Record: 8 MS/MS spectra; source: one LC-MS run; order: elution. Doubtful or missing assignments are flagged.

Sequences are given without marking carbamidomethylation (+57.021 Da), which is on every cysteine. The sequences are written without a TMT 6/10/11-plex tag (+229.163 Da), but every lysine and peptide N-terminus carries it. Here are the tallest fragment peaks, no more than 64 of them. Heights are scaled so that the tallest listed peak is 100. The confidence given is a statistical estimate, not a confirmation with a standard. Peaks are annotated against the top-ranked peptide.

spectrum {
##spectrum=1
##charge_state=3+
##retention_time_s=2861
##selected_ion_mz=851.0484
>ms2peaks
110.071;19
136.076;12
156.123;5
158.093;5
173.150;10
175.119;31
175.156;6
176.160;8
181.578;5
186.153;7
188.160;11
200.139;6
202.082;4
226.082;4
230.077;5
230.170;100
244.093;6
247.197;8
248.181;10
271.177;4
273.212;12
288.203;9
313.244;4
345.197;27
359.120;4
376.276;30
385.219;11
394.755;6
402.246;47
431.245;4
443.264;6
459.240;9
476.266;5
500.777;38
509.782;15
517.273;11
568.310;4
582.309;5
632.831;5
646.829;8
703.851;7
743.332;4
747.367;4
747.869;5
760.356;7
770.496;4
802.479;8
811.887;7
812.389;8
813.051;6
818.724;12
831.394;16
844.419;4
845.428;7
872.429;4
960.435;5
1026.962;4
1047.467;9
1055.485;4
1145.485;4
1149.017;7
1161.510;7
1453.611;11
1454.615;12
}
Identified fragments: y1 at 175.119, y2 at 288.203, y3 at 402.246, y4 at 517.273, y6 at 760.356, y7 at 831.394, y8 at 960.435, y9 at 1047.467, y10 at 1161.510, y12 at 1453.611, b1 at 345.197, b2 at 459.240, y1-NH3 at 158.093, y2-NH3 at 271.177, y3-NH3 at 385.219, y6-NH3 at 743.332, b4-H3PO4²⁺ at 443.264, b5-H3PO4²⁺ at 500.777, b6-H3PO4²⁺ at 582.309, b7-H3PO4²⁺ at 646.829, b8-H3PO4²⁺ at 703.851, b9-H3PO4²⁺ at 747.367, b10-H3PO4²⁺ at 811.887, a2 at 431.245, internal NS at 202.082, internal EN-H2O at 226.082, internal DN at 230.077, internal EN at 244.093, internal NED at 359.120, immonium Y at 136.076, tag ion at 230.170, b9-H3PO4²⁺ 13C at 747.869, b10-H3PO4²⁺ 13C at 812.389, y12 13C at 1454.615
Sequence: DNKS(+79.97)DYENSEANEDNIR (99%)

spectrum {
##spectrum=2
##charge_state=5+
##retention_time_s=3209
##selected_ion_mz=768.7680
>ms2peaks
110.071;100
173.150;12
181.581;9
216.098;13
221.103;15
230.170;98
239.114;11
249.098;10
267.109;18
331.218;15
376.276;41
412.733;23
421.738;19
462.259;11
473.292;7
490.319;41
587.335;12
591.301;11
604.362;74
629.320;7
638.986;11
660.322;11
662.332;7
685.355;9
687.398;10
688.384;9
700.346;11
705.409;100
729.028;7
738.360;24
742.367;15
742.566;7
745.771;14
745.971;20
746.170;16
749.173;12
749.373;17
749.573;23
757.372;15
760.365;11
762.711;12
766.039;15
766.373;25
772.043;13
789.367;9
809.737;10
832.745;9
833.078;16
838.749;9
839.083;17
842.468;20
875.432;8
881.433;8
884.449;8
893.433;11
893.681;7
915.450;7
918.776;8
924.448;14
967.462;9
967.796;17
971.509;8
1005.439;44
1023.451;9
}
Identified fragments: y1 at 376.276, y2 at 490.319, y3 at 604.362, y4 at 705.409, y5 at 842.468, y5²⁺ at 421.738, y6 at 971.509, b1 at 331.218, b2 at 462.259, b3 at 591.301, y2-NH3 at 473.292, y3-NH3 at 587.335, y4-H2O at 687.398, y4-NH3 at 688.384, y5-H2O²⁺ at 412.733, b4-H3PO4 at 660.322, b5-H3PO4 at 789.367, b7-H3PO4 at 1005.439, precursor-H3PO4⁵⁺ at 749.173, internal NT at 216.098, internal HT-H2O at 221.103, internal HT at 239.114, internal EH-H2O at 249.098, internal EH at 267.109, immonium H at 110.071, tag ion at 230.170, precursor-H3PO4⁵⁺ 13C at 749.373, precursor-H3PO4⁵⁺ 13C2 at 749.573
Sequence: TMES(+79.97)ETDKREHEANNTLSQEEHTNNK (40%); else TMESETDKREHEANNTLS(+79.97)QEEHTNNK (25%); else TMESETDKREHEANNT(+79.97)LSQEEHTNNK (20%); else TMESET(+79.97)DKREHEANNTLSQEEHTNNK (5%)

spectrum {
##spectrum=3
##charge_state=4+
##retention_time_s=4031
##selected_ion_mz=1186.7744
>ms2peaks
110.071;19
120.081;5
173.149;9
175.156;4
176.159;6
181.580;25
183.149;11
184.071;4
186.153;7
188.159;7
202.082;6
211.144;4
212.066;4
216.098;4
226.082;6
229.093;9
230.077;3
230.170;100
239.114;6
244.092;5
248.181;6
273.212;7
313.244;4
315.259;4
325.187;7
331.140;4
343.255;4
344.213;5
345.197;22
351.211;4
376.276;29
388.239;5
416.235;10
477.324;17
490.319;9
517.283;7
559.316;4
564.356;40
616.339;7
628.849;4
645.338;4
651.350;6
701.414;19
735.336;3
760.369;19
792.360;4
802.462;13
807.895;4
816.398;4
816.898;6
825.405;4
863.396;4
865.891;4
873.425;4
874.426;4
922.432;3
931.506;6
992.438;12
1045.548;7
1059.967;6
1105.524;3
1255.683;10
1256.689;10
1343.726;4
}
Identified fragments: y1 at 376.276, y2 at 477.324, y3 at 564.356, y4 at 701.414, y4²⁺ at 351.211, y5 at 802.462, y6 at 931.506, y7 at 1045.548, y9 at 1255.683, b1 at 345.197, b2 at 416.235, b3 at 517.283, b4 at 645.338, b5 at 760.369, b6²⁺ at 559.316, b7²⁺ at 616.339, b11-H3PO4²⁺ at 816.398, b12-H3PO4²⁺ at 873.425, a2 at 388.239, internal PI-CO at 183.149, internal NS-H2O at 184.071, internal NS at 202.082, internal PI at 211.144, internal QD-CO at 216.098, internal NN at 229.093, internal DN at 230.077, internal TH at 239.114, internal QD at 244.092, internal PIN at 325.187, immonium H at 110.071, immonium F at 120.081, tag ion at 230.170, b11-H3PO4²⁺ 13C at 816.898, y9 13C at 1256.689
Sequence: DATQDKNSS(+79.97)EDNNCNFSENNISNNAS(+79.97)PINETHSTK (30%); else DATQDKNS(+79.97)SEDNNCNFSENNISNNAS(+79.97)PINETHSTK (25%); else DATQDKNSS(+79.97)EDNNCNFSENNIS(+79.97)NNASPINETHSTK (10%); else DATQDKNSS(+79.97)EDNNCNFS(+79.97)ENNISNNASPINETHSTK (10%); else something unlisted (25%)

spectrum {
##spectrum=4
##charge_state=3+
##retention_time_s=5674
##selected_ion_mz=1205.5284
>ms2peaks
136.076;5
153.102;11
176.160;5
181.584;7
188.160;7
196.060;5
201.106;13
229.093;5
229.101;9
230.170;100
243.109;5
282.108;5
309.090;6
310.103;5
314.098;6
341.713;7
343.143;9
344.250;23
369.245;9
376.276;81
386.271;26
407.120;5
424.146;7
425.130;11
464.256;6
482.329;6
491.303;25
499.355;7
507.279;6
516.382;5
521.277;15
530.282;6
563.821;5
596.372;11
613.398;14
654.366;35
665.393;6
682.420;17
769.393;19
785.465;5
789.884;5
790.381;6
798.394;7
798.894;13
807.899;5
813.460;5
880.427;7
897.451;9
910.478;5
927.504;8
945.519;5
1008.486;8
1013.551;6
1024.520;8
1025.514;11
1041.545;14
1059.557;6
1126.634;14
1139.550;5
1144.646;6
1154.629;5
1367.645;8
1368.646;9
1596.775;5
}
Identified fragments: y1 at 376.276, y2 at 491.303, y3 at 654.366, y4 at 769.393, y5 at 897.451, y6 at 1025.514, y7 at 1139.550, y9 at 1367.645, b1 at 386.271, b2 at 499.355, b3 at 613.398, y5-NH3 at 880.427, y6-NH3 at 1008.486, b2-NH3 at 482.329, b3-NH3 at 596.372, b4-H3PO4 at 682.420, b4-H3PO4²⁺ at 341.713, b5-H3PO4 at 813.460, b6-H3PO4 at 927.504, b6-H3PO4²⁺ at 464.256, b7-H3PO4 at 1041.545, b7-H3PO4²⁺ at 521.277, b8-H3PO4 at 1154.629, internal PM-CO at 201.106, internal NN at 229.093, internal PM at 229.101, internal NQ at 243.109, internal PMN at 343.143, immonium Y at 136.076, tag ion at 230.170, y9 13C at 1368.646
Sequence: RINS(+79.97)MNNLQS(+79.97)EDLNNDPMNQQDYDK (99%)

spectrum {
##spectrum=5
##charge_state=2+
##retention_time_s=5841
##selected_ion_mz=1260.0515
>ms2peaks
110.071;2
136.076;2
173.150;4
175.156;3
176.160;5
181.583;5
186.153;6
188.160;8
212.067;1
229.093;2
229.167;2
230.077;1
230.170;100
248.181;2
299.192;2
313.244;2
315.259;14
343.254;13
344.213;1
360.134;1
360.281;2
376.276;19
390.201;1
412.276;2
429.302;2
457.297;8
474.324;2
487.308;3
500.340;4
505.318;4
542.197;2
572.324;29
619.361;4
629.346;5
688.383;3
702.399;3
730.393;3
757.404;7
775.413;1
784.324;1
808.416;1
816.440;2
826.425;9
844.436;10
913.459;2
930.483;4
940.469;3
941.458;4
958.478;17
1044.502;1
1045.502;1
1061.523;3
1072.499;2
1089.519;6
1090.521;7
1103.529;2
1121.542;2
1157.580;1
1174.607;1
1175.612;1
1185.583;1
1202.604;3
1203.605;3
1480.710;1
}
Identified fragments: y1 at 376.276, y2 at 505.318, y3 at 619.361, b1 at 343.254, b2 at 457.297, b3 at 572.324, b4 at 629.346, b5 at 730.393, b6 at 844.436, b7 at 958.478, b8 at 1089.519, b9 at 1202.604, y2-H2O at 487.308, y4-H3PO4 at 688.383, y5-H3PO4 at 775.413, b6-H2O at 826.425, b7-H2O at 940.469, b7-NH3 at 941.458, b8-NH3 at 1072.499, b9-NH3 at 1185.583, a1 at 315.259, a2 at 429.302, a5 at 702.399, a6 at 816.440, a7 at 930.483, a8 at 1061.523, a9 at 1174.607, internal NN at 229.093, internal ND at 230.077, internal NNM at 360.134, immonium Y at 136.076, tag ion at 230.170, b8 13C at 1090.521, a9 13C at 1175.612, b9 13C at 1203.605
Sequence: INDGTNNMIY(+79.97)NSSS(+79.97)NEK (40%); else INDGTNNMIYNS(+79.97)SS(+79.97)NEK (35%); else INDGTNNMIY(+79.97)NSS(+79.97)SNEK (10%); else INDGTNNMIYNS(+79.97)S(+79.97)SNEK (10%)

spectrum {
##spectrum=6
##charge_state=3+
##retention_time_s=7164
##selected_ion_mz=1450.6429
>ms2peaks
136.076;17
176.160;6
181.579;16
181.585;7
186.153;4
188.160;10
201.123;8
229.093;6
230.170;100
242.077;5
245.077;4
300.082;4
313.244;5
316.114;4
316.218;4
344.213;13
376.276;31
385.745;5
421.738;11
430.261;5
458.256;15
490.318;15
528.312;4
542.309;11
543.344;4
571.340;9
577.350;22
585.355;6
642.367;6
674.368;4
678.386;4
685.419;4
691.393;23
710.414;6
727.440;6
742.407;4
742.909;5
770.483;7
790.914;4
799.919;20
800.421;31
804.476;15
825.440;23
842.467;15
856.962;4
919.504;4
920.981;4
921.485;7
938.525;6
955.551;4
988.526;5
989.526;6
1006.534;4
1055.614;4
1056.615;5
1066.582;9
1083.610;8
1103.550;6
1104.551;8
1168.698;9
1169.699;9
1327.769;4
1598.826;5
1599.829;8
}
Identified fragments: y1 at 376.276, y2 at 490.318, y3 at 577.350, y4 at 691.393, y5 at 804.476, y6 at 919.504, y7 at 1006.534, b1 at 344.213, b2 at 458.256, b3 at 571.340, b4 at 727.440, b5 at 842.467, b5²⁺ at 421.738, b6 at 955.551, b7 at 1083.610, b7²⁺ at 542.309, b9²⁺ at 642.367, b11²⁺ at 742.407, b12 at 1598.826, b12²⁺ at 799.919, b14²⁺ at 920.981, b17²⁺ at 1103.550, y4-NH3 at 674.368, y7-H2O at 988.526, b4-NH3 at 710.414, b5-NH3 at 825.440, b6-NH3 at 938.525, b7-NH3 at 1066.582, b12-H2O²⁺ at 790.914, a1 at 316.218, a2 at 430.261, a3 at 543.344, a7 at 1055.614, internal IS at 201.123, internal NN at 229.093, internal ED at 245.077, internal AED at 316.114, immonium Y at 136.076, tag ion at 230.170, b11²⁺ 13C at 742.909, b12²⁺ 13C at 800.421, b14²⁺ 13C at 921.485, a7 13C at 1056.615, b12 13C at 1599.829
Sequence: NNIRDIQISAEDLEYSDNNNVDS(+79.97)GY(+79.97)DSDINSNK (20%); else NNIRDIQISAEDLEYSDNNNVDS(+79.97)GYDS(+79.97)DINSNK (20%); else NNIRDIQISAEDLEYS(+79.97)DNNNVDSGYDS(+79.97)DINSNK (20%); else NNIRDIQISAEDLEY(+79.97)SDNNNVDSGYDS(+79.97)DINSNK (10%); else something unlisted (30%)

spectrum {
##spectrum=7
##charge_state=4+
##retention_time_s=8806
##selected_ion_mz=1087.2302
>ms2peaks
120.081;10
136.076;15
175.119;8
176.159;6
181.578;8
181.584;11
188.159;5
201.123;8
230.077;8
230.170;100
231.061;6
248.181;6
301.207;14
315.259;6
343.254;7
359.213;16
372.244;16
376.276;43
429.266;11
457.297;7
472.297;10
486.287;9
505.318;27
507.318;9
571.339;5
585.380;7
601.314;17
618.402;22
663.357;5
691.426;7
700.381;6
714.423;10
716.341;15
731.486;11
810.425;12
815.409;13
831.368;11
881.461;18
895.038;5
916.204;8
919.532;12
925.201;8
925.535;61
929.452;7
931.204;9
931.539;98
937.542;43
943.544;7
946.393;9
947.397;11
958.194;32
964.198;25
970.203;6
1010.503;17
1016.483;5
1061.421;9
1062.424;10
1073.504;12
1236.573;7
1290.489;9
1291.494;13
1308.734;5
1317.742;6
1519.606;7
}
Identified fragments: y1 at 376.276, y2 at 505.318, y3 at 618.402, y4 at 731.486, b1 at 301.207, b2 at 372.244, b3 at 429.266, b4 at 486.287, b5 at 601.314, b6 at 716.341, b7 at 831.368, b8 at 946.393, b9 at 1061.421, b11 at 1290.489, internal GGD at 230.077, immonium F at 120.081, tag ion at 230.170, b8 13C at 947.397, b9 13C at 1062.424, b11 13C at 1291.494
Sequence: AAGGDDDDDNDIDLFGDDDDNTKDS(+79.97)AS(+79.97)NLLLEK (55%); else AAGGDDDDDNDIDLFGDDDDNT(+79.97)KDSAS(+79.97)NLLLEK (20%); else AAGGDDDDDNDIDLFGDDDDNT(+79.97)KDS(+79.97)ASNLLLEK (15%)

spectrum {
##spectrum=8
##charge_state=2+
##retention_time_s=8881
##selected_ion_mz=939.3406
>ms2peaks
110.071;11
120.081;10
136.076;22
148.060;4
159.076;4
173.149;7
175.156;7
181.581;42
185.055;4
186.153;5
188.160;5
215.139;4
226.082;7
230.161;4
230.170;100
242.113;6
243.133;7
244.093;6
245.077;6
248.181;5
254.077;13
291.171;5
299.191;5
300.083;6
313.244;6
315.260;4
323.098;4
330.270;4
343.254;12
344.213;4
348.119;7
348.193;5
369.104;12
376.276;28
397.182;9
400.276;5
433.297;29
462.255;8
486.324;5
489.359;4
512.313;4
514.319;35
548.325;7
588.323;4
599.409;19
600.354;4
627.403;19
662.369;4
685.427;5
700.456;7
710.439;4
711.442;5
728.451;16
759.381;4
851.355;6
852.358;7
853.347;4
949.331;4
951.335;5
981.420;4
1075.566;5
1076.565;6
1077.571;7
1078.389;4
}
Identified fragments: y1 at 148.060, b1 at 343.254, b2 at 400.276, b3 at 514.319, b4 at 627.403, b5 at 728.451, y2-H2O at 245.077, b5-H2O at 710.439, b8-H3PO4 at 1075.566, a1 at 315.260, a3 at 486.324, a4 at 599.409, a5 at 700.456, immonium Y at 136.076, tag ion at 230.170, b8-H3PO4 13C at 1076.565, b8-H3PO4 13C2 at 1077.571
Sequence: LGNLTYS(+79.97)DCS(+79.97)DDE (95%)

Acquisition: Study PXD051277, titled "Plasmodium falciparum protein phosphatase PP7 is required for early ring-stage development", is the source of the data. The biological source of the sample is Plasmodium falciparum 3D7. Experimental condition: strain: 3D7 DiCre PP7-HA:loxP; material: schizonts (saponin-lysed parasite pellet); medium: RPMI 1640 with Albumax II in human erythrocytes; extract: SMOAC phosphopeptide enrichment, basic reversed-phase fractionation; tmt channels: vehicle (DMSO) vs rapamycin-induced PP7 disruption, 5 each; fraction: fraction 4. Digestion enzyme: trypsin. MS2 spectra: HCD, acquired on Orbitrap Eclipse.